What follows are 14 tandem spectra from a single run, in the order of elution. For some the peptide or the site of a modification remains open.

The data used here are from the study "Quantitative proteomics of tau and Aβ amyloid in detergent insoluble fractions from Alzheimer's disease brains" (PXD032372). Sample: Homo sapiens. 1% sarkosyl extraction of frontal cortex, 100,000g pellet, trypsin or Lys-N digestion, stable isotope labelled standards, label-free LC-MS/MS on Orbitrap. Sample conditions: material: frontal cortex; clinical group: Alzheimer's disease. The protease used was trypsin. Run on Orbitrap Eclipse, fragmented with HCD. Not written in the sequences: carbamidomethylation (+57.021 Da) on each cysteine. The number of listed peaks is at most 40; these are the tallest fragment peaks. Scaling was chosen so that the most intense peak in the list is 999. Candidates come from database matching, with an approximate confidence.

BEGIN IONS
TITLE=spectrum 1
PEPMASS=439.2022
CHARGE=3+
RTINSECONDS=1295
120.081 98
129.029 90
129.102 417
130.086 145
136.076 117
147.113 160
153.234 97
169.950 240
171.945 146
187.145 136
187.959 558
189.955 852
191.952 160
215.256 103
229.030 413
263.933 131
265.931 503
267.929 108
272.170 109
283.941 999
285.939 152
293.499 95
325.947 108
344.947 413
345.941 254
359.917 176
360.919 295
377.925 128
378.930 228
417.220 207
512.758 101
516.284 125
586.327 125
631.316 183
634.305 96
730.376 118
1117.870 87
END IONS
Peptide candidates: unknown

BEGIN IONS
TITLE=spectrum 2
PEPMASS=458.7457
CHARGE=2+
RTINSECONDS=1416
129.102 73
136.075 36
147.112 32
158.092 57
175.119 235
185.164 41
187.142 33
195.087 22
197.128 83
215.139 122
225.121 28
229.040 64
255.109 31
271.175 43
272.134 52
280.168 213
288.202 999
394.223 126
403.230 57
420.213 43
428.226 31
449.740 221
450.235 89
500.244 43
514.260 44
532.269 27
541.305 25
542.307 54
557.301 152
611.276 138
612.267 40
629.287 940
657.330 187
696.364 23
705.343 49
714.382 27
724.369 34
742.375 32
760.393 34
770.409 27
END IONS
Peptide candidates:
#1 ELDRDLR (prob. 0.85)
Formula: C37H65N13O14
Assignments: {"158.09": "y1-NH3", "175.12": "y1", "215.14": "a2", "225.12": "b2-H2O", "271.18": "y2-NH3", "272.13": "internal-DR", "280.17": "y4++", "288.20": "y2", "394.22": "y6++", "403.23": "y3", "449.74": "precursor-H2O++", "450.24": "precursor-NH3++", "500.24": "internal-LDRD", "514.26": "b4", "542.31": "y4-NH3", "611.28": "b5-H2O", "612.27": "b5-NH3", "629.29": "b5", "657.33": "y5-NH3", "742.38": "b6", "770.41": "y6-NH3"}

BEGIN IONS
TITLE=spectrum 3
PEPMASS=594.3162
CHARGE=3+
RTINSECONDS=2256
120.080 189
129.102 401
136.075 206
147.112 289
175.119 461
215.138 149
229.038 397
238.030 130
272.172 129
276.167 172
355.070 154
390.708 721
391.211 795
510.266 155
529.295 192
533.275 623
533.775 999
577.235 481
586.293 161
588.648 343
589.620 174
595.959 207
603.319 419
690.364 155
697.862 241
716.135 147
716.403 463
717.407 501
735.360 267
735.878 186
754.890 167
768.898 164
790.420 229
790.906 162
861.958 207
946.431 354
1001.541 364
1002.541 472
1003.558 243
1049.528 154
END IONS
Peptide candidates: unknown

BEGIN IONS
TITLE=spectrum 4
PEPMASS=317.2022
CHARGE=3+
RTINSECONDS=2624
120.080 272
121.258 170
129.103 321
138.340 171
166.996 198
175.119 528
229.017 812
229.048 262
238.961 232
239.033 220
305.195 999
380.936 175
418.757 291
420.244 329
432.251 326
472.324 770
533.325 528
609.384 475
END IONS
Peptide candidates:
#1 LAGVHALLR (prob. 0.90)
Formula: C43H76N14O10
Taxon: Homo sapiens
Assignments: {"175.12": "y1", "305.20": "y5++", "418.76": "y8++", "472.32": "y4", "609.38": "y5"}

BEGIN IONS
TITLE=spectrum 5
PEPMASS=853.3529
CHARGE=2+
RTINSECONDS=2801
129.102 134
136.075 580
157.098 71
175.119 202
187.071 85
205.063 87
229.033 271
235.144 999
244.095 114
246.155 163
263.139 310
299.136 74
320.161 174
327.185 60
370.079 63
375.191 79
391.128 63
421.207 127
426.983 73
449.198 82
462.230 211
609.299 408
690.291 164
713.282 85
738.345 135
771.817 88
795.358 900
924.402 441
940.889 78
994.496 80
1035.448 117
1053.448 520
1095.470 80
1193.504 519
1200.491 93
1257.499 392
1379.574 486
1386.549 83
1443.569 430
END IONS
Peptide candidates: no reliable match

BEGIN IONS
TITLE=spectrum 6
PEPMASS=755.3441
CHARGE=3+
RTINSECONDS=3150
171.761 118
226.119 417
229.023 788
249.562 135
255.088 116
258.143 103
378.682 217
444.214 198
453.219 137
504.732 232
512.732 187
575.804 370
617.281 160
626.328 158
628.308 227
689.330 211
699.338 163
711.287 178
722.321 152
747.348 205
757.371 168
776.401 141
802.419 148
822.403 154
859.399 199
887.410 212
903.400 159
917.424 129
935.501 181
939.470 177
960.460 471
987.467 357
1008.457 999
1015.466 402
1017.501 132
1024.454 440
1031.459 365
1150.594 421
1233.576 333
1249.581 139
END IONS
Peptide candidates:
#1 DRTAPSAGM(ox)QPQPSLCSSAMR (prob. 0.90)
Formula: C89H150N30O33S3
Taxon: Homo sapiens
Assignments: {"378.68": "b8++", "444.21": "b4", "504.73": "y9++", "617.28": "y11++", "628.31": "b6", "699.34": "b7", "711.29": "y6", "903.40": "b9", "1008.46": "y9", "1031.46": "b10", "1233.58": "y11"}

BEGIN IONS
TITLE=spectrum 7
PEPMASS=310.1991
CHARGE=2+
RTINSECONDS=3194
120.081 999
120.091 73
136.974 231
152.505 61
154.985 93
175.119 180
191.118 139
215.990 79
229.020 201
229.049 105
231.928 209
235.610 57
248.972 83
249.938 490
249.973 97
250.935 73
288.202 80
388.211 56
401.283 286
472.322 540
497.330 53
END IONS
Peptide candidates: no reliable match

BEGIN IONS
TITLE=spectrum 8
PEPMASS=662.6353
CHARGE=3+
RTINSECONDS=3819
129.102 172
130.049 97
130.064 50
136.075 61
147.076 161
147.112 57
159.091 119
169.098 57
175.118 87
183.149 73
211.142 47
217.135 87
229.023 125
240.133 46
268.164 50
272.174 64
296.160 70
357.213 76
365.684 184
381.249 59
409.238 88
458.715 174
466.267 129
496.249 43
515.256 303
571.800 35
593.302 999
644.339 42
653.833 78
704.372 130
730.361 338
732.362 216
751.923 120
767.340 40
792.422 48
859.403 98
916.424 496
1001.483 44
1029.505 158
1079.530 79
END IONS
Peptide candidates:
#1 TGTQEVGGQDPGEAVQPCR (prob. 0.50)
Assignments: {"175.12": "y1", "365.68": "y6++", "458.72": "y8++", "730.36": "y6", "859.40": "y7", "916.42": "y8"}

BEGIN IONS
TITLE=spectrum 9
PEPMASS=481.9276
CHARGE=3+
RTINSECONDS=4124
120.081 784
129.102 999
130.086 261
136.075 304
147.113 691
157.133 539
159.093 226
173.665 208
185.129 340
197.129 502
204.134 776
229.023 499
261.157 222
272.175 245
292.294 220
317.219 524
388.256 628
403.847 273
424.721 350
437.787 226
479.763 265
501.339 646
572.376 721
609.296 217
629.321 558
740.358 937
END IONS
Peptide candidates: not identified

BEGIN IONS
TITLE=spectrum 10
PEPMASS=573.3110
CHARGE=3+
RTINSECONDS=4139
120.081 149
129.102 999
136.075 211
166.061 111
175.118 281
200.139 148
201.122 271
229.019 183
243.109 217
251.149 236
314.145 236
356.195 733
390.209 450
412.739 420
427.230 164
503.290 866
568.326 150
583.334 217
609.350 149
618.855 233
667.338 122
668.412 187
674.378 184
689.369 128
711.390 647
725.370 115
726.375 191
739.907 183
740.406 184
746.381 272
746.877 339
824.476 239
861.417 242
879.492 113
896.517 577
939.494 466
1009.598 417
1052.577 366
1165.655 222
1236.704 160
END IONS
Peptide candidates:
#1 IALARNNAEVYGIADK (prob. 0.25)
Assignments: {"129.10": "y1-H2O", "136.08": "immonium Y", "412.74": "b8++", "503.29": "y5", "824.48": "b8", "1052.58": "b10"}
Looks chimeric with: KLNQALLDLHALGSAR [z=3] - y1 175.12, y4 390.21, b6 668.41, y7 711.39, b8 896.52, y9 939.49, b9 1009.60, y12 1236.70

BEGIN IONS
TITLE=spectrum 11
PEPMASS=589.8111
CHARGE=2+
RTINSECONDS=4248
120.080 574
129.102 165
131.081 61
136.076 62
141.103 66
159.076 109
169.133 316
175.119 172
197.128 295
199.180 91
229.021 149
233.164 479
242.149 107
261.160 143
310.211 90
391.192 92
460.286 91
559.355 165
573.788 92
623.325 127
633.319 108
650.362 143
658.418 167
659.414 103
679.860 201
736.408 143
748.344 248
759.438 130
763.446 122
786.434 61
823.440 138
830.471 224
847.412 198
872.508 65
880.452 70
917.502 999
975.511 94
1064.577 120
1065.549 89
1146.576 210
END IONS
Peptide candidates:
#1 SAEQLTNFLR (prob. 0.80)
Assignments: {"120.08": "immonium F", "131.08": "a2", "159.08": "b2", "175.12": "y1", "650.36": "y5", "763.45": "y6"}
Looks chimeric with: VPVILVGNKVDLESER [z=3] - b2 197.13, y3 391.19, y5 633.32, y6 748.34, y7 847.41, y8 975.51, y10 1146.58

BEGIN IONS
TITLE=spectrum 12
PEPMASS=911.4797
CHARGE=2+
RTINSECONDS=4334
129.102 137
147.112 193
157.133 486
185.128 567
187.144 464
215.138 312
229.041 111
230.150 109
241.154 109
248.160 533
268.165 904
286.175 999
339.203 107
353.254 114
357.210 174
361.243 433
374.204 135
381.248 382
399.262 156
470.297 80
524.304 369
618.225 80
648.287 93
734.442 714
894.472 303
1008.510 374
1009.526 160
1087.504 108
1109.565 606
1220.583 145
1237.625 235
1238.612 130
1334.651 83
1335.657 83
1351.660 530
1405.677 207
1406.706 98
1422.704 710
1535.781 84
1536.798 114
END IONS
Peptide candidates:
#1 AITIANQTNCPLYITK picked at isotope +1 (prob. 0.90)
Formula: C80H133N21O25S
Assignments: {"129.10": "y1-H2O", "147.11": "y1", "157.13": "a2", "185.13": "b2", "187.14": "internal-IT-CO", "215.14": "internal-IT", "230.15": "y2-H2O", "248.16": "y2", "268.17": "b3-H2O", "286.18": "b3", "361.24": "y3", "374.20": "internal-PLY", "381.25": "b4-H2O", "399.26": "b4", "470.30": "b5", "524.30": "y4", "734.44": "y6", "894.47": "y7", "1008.51": "y8", "1087.50": "b10", "1109.57": "y9", "1220.58": "y10-NH3", "1237.63": "y10", "1334.65": "y11-NH3", "1335.66": "y11-NH3 isotope", "1351.66": "y11", "1405.68": "y12-NH3", "1422.70": "y12", "1535.78": "y13"}

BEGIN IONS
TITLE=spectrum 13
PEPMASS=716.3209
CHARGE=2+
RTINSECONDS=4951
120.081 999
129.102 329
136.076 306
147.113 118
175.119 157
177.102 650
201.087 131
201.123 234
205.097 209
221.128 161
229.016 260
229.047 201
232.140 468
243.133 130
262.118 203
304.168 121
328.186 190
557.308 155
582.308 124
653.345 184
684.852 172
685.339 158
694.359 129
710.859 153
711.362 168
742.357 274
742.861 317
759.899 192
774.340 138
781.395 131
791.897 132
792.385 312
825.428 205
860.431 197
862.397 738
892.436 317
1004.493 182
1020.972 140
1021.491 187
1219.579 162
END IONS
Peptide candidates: no reliable match

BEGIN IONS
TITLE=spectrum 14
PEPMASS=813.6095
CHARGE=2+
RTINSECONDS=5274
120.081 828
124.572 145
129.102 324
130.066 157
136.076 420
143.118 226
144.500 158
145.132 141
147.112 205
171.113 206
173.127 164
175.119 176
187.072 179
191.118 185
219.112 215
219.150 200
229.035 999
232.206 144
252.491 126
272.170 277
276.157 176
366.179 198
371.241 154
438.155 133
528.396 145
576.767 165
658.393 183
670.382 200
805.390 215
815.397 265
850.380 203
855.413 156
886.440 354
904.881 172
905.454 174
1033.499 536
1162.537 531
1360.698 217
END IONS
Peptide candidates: not identified